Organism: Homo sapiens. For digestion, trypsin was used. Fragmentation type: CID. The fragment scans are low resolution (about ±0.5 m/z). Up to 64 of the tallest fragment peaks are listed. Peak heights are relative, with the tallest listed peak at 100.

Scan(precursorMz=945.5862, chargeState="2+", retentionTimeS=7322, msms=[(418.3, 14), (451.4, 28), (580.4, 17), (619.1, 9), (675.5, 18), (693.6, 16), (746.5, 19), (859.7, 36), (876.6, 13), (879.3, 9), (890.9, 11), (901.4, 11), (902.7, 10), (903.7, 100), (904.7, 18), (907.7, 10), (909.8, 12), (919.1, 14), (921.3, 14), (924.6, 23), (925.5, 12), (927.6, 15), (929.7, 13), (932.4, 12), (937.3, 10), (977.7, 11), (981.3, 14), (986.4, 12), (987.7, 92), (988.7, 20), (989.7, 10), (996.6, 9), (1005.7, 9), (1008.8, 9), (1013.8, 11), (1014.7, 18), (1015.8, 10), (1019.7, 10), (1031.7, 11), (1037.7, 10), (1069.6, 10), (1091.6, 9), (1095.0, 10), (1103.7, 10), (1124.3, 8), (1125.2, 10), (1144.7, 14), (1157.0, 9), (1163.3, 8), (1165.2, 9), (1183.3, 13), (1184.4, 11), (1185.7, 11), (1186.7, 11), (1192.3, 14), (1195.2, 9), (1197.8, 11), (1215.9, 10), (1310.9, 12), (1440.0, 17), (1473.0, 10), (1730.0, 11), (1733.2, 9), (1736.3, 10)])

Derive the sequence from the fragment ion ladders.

Charge 2+ and m/z 945.5862 put the neutral mass of the precursor at 1889.158 Da.

Take water plus a proton (19.018) as the start and read the y series from the C-terminus:
y1 451.4: +432.4 = K(+304.21)
y2 580.4: +129.0 = E
y3 693.6: +113.2 = L/I
y5 903.7: +210.1 = a gap (could be L/I + P, in either order)
y6 1031.7: +128.0 = Q
y7 1144.7: +113.0 = L/I
y8 1215.9: +71.2 = A
y10 1473.0: +257.1 = a gap (could be A + W, or C(+57.02) + P, or E + Q, or R + T, in either order)
Whole peptide (MH+) minus the last y ion: 417.2 = L/I with the terminal +304.21

Reading from the N-terminal end, the b series starts at a proton (1.007):
b1 418.3: +417.3 = L/I with the terminal +304.21
b3 675.5: +257.2 = a gap (could be A + W, or C(+57.02) + P, or E + Q, or R + T, in either order)
b4 746.5: +71.0 = A
b5 859.7: +113.2 = L/I
b6 987.7: +128.0 = Q
b8 1197.8: +210.1 = a gap (could be L/I + P, in either order)
b9 1310.9: +113.1 = L/I
b10 1440.0: +129.1 = E
What is left from the last b ion to MH+ less water: 432.2 = K(+304.21)

From these steps alone: [TMTpro]-L<257.2>ALQ<210.1>LEK[TMTpro]. L is written for L/I.

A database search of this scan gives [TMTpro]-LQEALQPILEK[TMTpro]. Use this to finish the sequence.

The gap of 257.2 is QE, calculated 257.101.
The gap of 210.1 is PI, calculated 210.137.
Whole peptide: calculated 1889.148 Da, measured 1889.158.

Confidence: 99%
Identified fragments: [(903.7, "y5"), (987.7, "b6"), (859.7, "b5"), (451.4, "y1"), (988.7, "b6 iso1"), (746.5, "b4"), (1014.7, "y6-NH3"), (675.5, "b3"), (904.7, "y5 iso1"), (580.4, "y2"), (1440.0, "b10"), (693.6, "y3"), (418.3, "b1"), (1144.7, "y7"), (1310.9, "b9"), (1031.7, "y6"), (1197.8, "b8"), (1015.8, "y6-NH3 iso1"), (1215.9, "y8"), (1473.0, "y10")]